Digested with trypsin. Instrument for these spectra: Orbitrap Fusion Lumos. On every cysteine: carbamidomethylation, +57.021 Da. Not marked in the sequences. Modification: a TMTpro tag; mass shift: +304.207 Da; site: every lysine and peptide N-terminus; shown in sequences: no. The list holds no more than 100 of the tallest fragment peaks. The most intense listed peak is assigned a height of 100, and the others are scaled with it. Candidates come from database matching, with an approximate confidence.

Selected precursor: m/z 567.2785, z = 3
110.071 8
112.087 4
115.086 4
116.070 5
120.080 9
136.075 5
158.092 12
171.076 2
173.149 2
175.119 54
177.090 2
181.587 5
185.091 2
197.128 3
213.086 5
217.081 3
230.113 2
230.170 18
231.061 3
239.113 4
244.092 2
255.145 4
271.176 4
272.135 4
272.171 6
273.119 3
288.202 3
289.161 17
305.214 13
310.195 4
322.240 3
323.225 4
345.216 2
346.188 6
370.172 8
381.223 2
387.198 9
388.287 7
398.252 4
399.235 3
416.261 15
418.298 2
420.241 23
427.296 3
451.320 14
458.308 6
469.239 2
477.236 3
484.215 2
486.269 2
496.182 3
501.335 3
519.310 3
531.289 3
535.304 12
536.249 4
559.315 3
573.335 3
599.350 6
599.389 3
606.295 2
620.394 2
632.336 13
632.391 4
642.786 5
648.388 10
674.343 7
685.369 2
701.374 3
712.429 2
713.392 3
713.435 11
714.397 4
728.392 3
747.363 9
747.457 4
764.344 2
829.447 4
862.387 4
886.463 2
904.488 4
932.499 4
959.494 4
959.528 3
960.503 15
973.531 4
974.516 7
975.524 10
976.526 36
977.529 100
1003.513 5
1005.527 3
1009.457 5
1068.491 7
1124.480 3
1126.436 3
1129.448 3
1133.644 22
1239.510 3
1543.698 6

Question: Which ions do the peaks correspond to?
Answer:
175.119: y1 +R
288.202: y2 +L
416.261: y3 +Q
531.289: y4 +D
632.336: y5 +T
747.363: y6 +D
862.387: y7 +D
1009.457: y8 +F
1124.480: y9 +D
1239.510: y10 +D
346.188: b3++ +RDD
477.236: b5++ +FD
1068.491: b6 +D
642.786: b8++ +TD
158.092: y1-NH3
271.176: y2-NH3
398.252: y3-H2O
399.235: y3-NH3
559.315: b2-NH3
674.343: b3-NH3
112.087: Imm-R-NH3
120.080: Imm-F
305.214: whole tag

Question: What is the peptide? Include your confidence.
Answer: RDDFDDTDQLR (prob. 99%)